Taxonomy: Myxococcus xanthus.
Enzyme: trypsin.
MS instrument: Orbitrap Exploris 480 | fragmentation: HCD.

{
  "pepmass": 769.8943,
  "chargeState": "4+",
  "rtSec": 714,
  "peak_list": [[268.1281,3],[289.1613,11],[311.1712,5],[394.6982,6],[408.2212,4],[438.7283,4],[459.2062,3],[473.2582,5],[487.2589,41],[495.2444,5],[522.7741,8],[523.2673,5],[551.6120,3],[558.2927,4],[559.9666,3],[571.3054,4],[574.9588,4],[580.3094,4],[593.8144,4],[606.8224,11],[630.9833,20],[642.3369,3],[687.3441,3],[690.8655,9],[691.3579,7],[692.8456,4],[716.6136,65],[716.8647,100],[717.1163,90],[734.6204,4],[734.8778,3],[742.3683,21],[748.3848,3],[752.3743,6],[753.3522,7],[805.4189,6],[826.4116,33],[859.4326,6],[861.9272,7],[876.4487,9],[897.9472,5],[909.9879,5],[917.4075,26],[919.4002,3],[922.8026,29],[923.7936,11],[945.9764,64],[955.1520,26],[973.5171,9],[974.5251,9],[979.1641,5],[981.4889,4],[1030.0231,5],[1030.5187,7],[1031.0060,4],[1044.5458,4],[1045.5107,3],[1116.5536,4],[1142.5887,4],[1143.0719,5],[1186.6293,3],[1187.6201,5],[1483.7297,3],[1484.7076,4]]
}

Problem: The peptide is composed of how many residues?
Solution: Its length is 33 residues.

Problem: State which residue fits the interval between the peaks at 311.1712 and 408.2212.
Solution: gap=97.0500; residue=proline (P); residue mass=97.0528

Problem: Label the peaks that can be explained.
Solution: y2 289.1613, b4 311.1712, b5 408.2212, y10 2+ 459.2062, y16 3+ 495.2444, b11 2+ 558.2927, y19 3+ 574.9588, internal PPEQK 580.3094, b12 2+ 593.8144, y21 3+ 630.9833, b13 2+ 642.3369, y30 4+ 716.6136, y30 4+ M+1 716.8647, y30 4+ M+2 717.1163, y16 2+ 742.3683, y18 2+ 826.4116, y19 2+ 861.9272, b19 2+ 909.9879, y10 917.4075, y29 3+ 922.8026, y21 2+ 945.9764, y30 3+ 955.1520, y22 2+ 981.4889, y23 2+ 1030.0231, y23 2+ M+1 1030.5187, y11 1045.5107, y12 1116.5536, y25 2+ 1142.5887, b12 1186.6293, y16 1483.7297

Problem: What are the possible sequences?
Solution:
- AAAPPEQKPQPAPAAPAPQAAAKPASSGGGDNR, probability 99%